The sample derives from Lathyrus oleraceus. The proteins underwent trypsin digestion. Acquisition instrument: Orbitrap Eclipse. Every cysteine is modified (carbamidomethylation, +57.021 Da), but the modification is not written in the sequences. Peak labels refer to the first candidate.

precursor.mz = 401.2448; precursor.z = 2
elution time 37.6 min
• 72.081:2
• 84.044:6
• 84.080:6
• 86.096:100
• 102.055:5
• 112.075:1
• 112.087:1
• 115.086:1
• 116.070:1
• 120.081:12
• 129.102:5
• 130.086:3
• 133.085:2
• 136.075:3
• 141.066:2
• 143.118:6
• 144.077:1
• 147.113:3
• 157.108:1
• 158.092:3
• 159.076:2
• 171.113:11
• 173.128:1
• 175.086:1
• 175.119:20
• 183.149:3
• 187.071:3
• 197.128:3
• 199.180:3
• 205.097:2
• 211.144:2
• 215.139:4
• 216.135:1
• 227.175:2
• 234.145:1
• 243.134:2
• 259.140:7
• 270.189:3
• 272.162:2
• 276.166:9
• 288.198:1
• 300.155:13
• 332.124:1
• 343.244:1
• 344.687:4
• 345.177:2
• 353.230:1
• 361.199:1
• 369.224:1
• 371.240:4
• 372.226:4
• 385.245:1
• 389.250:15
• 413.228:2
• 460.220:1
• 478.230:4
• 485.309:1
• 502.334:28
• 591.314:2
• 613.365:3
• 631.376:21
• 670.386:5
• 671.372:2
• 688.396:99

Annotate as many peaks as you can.
y1 at 175.119; y2 at 276.166; y3 at 389.250; y4 at 502.334; y5 at 631.376; y6 at 688.396; b2 at 171.113; b3 at 300.155; y1-H2O at 157.108; y1-NH3 at 158.092; y2-NH3 at 259.140; y3-H2O at 371.240; y3-NH3 at 372.226; y4-NH3 at 485.309; y5-H2O at 613.365; y6-H2O at 670.386; y6-NH3 at 671.372; a2 at 143.118; a3 at 272.162; internal GE-CO at 159.076; internal GE at 187.071; internal LT-H2O at 197.128; internal LL-CO at 199.180; internal LT at 215.139; internal LL at 227.175; internal EL at 243.134; immonium E-H2O at 84.044; immonium L/I at 86.096; immonium E at 102.055; immonium R-NH3 at 112.087

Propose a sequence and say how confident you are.
IGELLTR
Conf.: confident

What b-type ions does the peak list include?
b2 and b3.

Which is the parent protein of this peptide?
Cell division protein FtsZ 1 (KIW84_054861, A0A9D5AKN3, Pisum sativum), residues 120 to 126; number of other genes with the same peptide: 2.

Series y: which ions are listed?
y1, y2, y3, y4, y5 and y6.

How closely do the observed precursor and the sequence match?
The error is -0.7 ppm, given a calculated m/z of 401.2451.